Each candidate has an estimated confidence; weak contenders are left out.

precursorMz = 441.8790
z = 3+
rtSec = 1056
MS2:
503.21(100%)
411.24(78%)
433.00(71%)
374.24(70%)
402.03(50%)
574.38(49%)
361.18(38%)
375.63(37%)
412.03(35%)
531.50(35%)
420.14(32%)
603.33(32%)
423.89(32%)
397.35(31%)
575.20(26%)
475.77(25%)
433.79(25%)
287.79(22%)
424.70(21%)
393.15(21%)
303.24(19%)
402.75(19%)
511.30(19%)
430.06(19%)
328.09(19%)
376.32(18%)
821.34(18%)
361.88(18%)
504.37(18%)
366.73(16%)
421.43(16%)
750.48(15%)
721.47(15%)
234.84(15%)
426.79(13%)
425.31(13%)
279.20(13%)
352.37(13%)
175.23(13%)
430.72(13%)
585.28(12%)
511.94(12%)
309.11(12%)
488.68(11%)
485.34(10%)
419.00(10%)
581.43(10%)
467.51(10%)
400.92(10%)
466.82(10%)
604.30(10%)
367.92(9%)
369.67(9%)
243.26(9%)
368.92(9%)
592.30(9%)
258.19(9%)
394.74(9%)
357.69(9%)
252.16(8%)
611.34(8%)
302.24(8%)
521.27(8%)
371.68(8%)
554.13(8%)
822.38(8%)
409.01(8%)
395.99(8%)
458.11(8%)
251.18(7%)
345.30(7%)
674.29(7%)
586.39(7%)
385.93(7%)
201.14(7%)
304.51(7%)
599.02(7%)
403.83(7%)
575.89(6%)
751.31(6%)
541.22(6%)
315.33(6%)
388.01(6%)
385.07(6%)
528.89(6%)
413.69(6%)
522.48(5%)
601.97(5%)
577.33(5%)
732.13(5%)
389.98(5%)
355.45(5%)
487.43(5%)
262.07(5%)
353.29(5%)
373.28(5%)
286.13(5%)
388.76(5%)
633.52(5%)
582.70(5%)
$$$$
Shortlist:
1. TKDEEFAEAQR (99%)
Modifications: none
Elemental formula: C55H86N16O22
Calculated monoisotopic mass: 1322.6103 Da
Error: +3.7 ppm
From protein: Uncharacterized protein (Tb08.26N11.500, Q581X9)
Species: Trypanosoma brucei
Stretches of unproven order: T1-D3
Peak assignments:
| m/z | ion |
|---|---|
| 175.23 | y1 |
| 303.24 | y2 |
| 374.24 | y3 |
| 503.21 | y4 |
| 574.38 | y5 |
| 287.79 | y5++ |
| 721.47 | y6 |
| 361.18 | y6++ |
| 345.30 | b3 |
| 603.33 | b5 |
| 302.24 | b5++ |
| 750.48 | b6 |
| 375.63 | b6++ |
| 821.34 | b7 |
| 411.24 | b7++ |
| 475.77 | b8++ |
| 511.30 | b9++ |
| 485.34 | y4-H2O |
| 585.28 | b5-H2O |
| 504.37 | y4 isotope |
| 604.30 | b5 isotope |
| 751.31 | b6 isotope |
| 822.38 | b7 isotope |

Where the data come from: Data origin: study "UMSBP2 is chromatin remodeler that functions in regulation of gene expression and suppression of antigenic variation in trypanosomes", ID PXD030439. The sample was sourced from Trypanosoma brucei. Conditions of this sample: material: cell lysate; treatment: affinity pull-down with TbUMSBP2 bait; extract: high-salt eluate, SDS-PAGE gel band, tryptic digest. Protease used: trypsin. The instrument in this experiment was LTQ Orbitrap; ions were fragmented by CID. Fragment tolerance: 0.5 m/z.